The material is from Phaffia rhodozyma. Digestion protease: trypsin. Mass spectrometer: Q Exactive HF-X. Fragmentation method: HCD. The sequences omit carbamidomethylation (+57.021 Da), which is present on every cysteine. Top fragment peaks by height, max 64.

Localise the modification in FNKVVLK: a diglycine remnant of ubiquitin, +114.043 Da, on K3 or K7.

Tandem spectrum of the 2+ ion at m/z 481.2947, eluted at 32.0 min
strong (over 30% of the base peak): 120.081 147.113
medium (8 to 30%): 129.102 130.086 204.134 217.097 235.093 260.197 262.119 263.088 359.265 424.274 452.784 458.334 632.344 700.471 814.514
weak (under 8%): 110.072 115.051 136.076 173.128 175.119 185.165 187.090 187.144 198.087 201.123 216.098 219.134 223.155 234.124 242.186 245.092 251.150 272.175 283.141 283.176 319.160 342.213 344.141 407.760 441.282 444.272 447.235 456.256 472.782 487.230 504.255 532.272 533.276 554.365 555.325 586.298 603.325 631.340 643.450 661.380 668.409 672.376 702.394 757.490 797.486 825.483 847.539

Assigned site K3: FNK(+114.04)VVLK. Fits K3, not K7: y1 at 147.113, y2 at 260.197 and y4 at 458.334.

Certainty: firm
Annotation:
ion	m/z
Imm-F	120.081
y1-H2O	129.102
y1-NH3	130.086
y1	147.113
a2	234.124
y2-H2O	242.186
b2-NH3	245.092
y2	260.197
b2	262.119
internal K(+114.04)V	342.213
y3	359.265
y6 2+	407.760
internal K(+114.04)VV	441.282
internal NK(+114.04)V	456.256
y4	458.334
prec-NH3 2+	472.782
b3-NH3	487.230
b3	504.255
internal K(+114.04)VVL	554.365
internal NK(+114.04)VV	555.325
b4-NH3	586.298
b4	603.325
y5	700.471
b5	702.394
y6-NH3	797.486
y6	814.514
Probable co-eluting peptide: GGTLVNVDGK/2 at m/z 480.26, with b2 115.051, y2 204.134, b3 216.098, y3 319.160, y5 532.272, y6 631.340